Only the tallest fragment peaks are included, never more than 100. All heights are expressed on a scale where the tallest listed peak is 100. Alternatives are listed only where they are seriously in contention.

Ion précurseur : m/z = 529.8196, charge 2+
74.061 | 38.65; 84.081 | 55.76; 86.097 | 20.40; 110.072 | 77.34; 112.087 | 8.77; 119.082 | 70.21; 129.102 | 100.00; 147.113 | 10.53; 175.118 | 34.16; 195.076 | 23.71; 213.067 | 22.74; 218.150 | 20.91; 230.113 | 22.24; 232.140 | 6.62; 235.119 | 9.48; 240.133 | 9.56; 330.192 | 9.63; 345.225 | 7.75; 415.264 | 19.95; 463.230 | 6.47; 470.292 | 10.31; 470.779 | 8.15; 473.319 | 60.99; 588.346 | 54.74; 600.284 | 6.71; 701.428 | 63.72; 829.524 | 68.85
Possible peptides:
- TQKLDKLGR: very high
Modified residues: none | Formula: C45H83N15O14 | Precursor mass error: +0.2 ppm | Matched intensity: 57% | Measured neutral mass: 1057.625 Da | Residues the ladder does not order: T1-Q2
Marked peaks: 74.061 (a(1)+), 84.081 (immonium K-NH3), 86.097 (immonium L/I), 112.087 (immonium R-NH3), 175.118 (y(1)+), 230.113 (b(2)+), 232.140 (y(2)+), 345.225 (y(3)+), 415.264 (y(7)++), 470.292 (y(8)-H2O++), 470.779 (y(8)-NH3++), 473.319 (y(4)+), 588.346 (y(5)+), 701.428 (y(6)+), 829.524 (y(7)+)

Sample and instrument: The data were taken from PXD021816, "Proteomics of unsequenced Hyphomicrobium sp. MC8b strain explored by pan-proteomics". The biological source of the sample is Hyphomicrobium sp. MC8b. Experimental condition: strain: MC8b; material: cells; medium: mineral minimal medium; time: exponential phase; genome: PRJEB40967. The enzyme used for digestion was trypsin. Spectrometer: Q Exactive HF.